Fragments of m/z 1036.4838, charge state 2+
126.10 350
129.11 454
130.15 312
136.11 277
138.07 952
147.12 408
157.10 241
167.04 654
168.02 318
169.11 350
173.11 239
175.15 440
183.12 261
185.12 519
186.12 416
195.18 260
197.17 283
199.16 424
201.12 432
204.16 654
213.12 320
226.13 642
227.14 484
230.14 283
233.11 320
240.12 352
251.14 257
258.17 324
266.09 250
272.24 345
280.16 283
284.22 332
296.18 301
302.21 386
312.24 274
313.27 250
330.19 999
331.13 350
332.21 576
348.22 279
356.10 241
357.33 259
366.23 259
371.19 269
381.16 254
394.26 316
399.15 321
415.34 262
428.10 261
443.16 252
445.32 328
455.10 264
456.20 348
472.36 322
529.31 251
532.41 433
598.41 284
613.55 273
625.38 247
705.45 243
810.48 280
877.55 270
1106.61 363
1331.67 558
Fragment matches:
* 129.11 = y1-H2O
* 136.11 = immonium Y
* 147.12 = y1
* 199.16 = a2
* 296.18 = b3-H3PO4
* 332.21 = y3
* 366.23 = a3
* 394.26 = b3
* 445.32 = y4
* 532.41 = y5
* 810.48 = a7
* 877.55 = y8
* 1106.61 = y10
* 1331.67 = y12
Likeliest peptide: LLS(ph)PYSPQTQETDSIGQK
Est. probability: 90%
Also possible: LLSPYS(ph)PQTQETDSIGQK (10%)
Localization is not certain.
Molecular formula: C86H139N22O35P
Intensity explained: 23%
Cleavages seen: 8 of 17
Protein: Disco-interacting protein 2 homolog B (Dip2b, Q3UH60)
Measured neutral mass: 2070.953 Da
Order not shown by the fragments: L1-S3, P4-S6, P7-Q8, T9-Q10, E11-D13, G16-Q17

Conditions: Sampled organism(s): Mus musculus. The experiment used Orbitrap Fusion Lumos as its mass spectrometer. Fragment masses are of low resolution, good to about 0.5 m/z.